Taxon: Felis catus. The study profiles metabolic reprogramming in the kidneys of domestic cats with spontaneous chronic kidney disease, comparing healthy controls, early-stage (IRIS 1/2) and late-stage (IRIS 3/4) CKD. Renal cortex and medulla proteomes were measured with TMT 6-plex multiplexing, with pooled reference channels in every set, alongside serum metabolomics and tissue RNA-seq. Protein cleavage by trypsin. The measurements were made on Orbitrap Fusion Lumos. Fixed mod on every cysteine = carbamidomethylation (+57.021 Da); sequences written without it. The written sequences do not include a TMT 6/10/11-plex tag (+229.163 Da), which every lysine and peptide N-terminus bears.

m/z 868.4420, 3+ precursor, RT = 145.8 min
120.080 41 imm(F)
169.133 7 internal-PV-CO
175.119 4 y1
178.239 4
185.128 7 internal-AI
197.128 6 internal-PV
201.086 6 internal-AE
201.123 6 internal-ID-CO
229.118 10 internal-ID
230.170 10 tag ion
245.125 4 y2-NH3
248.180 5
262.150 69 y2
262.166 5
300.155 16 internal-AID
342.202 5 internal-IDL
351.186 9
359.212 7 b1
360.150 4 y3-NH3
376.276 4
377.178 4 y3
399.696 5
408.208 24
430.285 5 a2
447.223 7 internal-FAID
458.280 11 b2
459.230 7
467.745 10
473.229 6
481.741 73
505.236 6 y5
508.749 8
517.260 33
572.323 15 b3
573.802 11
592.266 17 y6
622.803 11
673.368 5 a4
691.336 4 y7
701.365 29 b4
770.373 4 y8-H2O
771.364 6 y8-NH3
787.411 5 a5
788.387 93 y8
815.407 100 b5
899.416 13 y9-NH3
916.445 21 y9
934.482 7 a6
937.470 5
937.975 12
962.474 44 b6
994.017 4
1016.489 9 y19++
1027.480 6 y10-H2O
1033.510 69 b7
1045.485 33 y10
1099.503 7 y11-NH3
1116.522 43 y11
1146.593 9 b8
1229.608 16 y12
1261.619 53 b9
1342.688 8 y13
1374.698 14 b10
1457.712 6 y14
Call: EVNENFAIDLIAEQPVSGADSR
Confidence: 99%
PTMs: only the fixed ones | Elemental formula: C109[13C]4H180N29[15N]O40 | Share of listed intensity explained: 79% | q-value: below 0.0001 | Order not fixed by the main ion series: G18-A19